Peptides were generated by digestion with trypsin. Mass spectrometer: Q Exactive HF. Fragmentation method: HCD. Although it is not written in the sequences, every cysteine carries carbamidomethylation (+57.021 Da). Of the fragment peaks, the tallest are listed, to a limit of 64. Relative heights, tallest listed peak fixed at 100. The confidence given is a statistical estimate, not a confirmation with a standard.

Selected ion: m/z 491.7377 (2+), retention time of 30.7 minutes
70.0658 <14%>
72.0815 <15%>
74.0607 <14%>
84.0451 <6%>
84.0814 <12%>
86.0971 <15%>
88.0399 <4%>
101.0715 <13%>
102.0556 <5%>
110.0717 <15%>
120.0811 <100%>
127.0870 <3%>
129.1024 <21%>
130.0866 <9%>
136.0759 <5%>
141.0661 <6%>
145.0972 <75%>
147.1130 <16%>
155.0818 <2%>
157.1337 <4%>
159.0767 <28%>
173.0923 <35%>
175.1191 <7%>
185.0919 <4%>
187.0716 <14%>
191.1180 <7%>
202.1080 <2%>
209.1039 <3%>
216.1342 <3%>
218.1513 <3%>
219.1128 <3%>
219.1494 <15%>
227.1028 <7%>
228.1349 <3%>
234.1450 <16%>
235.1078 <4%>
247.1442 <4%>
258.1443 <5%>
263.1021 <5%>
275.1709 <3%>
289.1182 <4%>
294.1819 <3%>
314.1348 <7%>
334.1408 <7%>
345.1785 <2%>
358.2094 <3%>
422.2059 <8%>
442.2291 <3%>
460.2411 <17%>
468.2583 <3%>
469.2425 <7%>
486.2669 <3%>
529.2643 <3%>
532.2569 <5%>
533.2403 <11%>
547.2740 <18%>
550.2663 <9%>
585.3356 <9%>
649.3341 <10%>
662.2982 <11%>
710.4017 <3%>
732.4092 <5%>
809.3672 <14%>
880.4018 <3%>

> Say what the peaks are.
{"y1": 147.11, "y2": 275.17, "y3": 422.21, "y4": 550.27, "y5": 649.33, "b2": 187.07, "b3": 334.14, "y1-H2O": 129.10, "y1-NH3": 130.09, "y2-NH3": 258.14, "y3-CH4SO": 358.21, "y4-CH4SO": 486.27, "y4-H2O": 532.26, "y4-NH3": 533.24, "y5-CH4SO": 585.34, "y6-CH4SO": 732.41, "a1": 88.04, "a2": 159.08, "Imm-V": 72.08, "Imm-Q-NH3": 84.05, "Imm-K-NH3": 84.08, "Imm-Q": 101.07, "Imm-F": 120.08}

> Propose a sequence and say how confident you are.
DAFVQM[+15.9949]QK 0.99

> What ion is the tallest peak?
mz=120.0811; ion=Imm-F; description=the immonium ion of phenylalanine

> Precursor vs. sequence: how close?
m/z (calc) = 491.7368; error = +1.9 ppm.